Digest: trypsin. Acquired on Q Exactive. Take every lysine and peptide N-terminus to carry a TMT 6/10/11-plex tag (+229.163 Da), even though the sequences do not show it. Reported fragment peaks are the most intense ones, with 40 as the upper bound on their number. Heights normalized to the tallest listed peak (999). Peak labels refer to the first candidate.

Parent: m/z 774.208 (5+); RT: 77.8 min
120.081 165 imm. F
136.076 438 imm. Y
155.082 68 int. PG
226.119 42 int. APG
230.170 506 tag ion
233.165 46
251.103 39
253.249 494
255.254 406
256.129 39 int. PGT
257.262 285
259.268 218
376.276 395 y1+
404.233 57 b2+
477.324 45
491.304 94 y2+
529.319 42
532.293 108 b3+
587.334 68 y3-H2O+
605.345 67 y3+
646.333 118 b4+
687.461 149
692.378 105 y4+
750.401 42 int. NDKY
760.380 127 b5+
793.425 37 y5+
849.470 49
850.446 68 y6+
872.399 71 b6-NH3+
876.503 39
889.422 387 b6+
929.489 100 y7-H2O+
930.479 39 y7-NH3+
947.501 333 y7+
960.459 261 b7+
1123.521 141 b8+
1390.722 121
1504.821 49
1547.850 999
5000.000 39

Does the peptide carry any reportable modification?
Nope.

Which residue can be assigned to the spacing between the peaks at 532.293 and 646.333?
The spacing comes out at 114.040. That corresponds to asparagine (N), residue mass 114.043.

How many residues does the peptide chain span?
28 residues in total.

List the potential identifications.
SSQNNEAYLFINDKYVLLDYAPGTSNDK
Confidence in the match: 99%

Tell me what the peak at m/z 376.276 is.
The m/z 376.276 peak is y1+, meaning the last residue (K), charge 1+.

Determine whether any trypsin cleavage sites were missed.
1 in total, after K14.

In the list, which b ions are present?
b2, b3, b4, b5, b6, b7 and b8.